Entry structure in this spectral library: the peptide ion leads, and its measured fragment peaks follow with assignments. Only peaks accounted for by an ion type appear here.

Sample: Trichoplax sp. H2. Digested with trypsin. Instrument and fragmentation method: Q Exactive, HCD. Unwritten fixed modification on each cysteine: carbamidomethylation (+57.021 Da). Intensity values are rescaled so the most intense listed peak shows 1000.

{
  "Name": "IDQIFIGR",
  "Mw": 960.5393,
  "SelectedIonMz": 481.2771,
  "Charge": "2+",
  "mass": [84.045, 86.097, 101.071, 120.081, 158.092, 175.119, 201.123, 229.118, 232.140, 345.224, 357.177, 492.292, 605.375, 733.431, 848.457],
  "rel_int": [135, 1000, 196, 311, 36, 134, 84, 91, 96, 52, 82, 251, 111, 47, 34],
  "assignment": ["imm(Q-17)", "imm(L/I)", "imm(Q)", "imm(F)", "y1-17", "y1", "a2", "b2", "y2", "y3", "b3", "y4", "y5", "y6", "y7"]
}
ID confidence: almost certain, 99%

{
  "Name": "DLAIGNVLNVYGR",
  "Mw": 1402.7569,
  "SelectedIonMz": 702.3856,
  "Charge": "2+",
  "mass": [136.076, 201.123, 229.118, 232.140, 300.155, 395.202, 608.313, 721.398, 991.530, 1104.611],
  "rel_int": [347, 720, 1000, 125, 946, 144, 109, 380, 752, 127],
  "assignment": ["imm(Y)", "a2", "b2", "y2", "b3", "y3", "y5", "y6", "y9", "y10"]
}
ID confidence: almost certain, 99%